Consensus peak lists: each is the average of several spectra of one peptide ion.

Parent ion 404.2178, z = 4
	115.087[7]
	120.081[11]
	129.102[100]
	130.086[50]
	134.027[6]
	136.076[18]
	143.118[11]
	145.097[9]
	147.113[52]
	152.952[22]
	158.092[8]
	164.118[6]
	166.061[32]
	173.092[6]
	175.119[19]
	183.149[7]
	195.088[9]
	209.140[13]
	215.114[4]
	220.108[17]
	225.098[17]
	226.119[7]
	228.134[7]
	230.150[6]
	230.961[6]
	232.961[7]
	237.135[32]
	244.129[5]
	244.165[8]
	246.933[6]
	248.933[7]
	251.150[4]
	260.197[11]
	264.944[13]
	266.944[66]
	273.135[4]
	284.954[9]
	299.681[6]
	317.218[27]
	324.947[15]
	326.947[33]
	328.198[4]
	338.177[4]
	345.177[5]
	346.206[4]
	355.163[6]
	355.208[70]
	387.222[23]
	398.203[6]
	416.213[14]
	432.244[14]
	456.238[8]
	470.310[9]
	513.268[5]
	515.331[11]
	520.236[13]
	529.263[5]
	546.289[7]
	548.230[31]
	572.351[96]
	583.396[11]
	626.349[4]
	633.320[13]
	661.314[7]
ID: ATKDPIKNEANN(+0.98)GLK
Match probability: 0.99
Theoretical neutral mass: 1612.8420 Da
Order not shown by the fragments: A1-T2, K3-D4, K7-A10
Peaks accounted for: 129.102 [y1-H2O], 147.113 [y1], 130.086 [y1-NH3], 317.218 [y3], 432.244 [y4], 416.213 [b4], 260.197 [y2], 145.097 [a2], 546.289 [y5], 398.203 [b4-H2O], 173.092 [b2], 529.263 [y5-NH3], 513.268 [b5], 626.349 [b6]

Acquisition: The sample material stems from Escherichia coli. Fragmentation mode: HCD.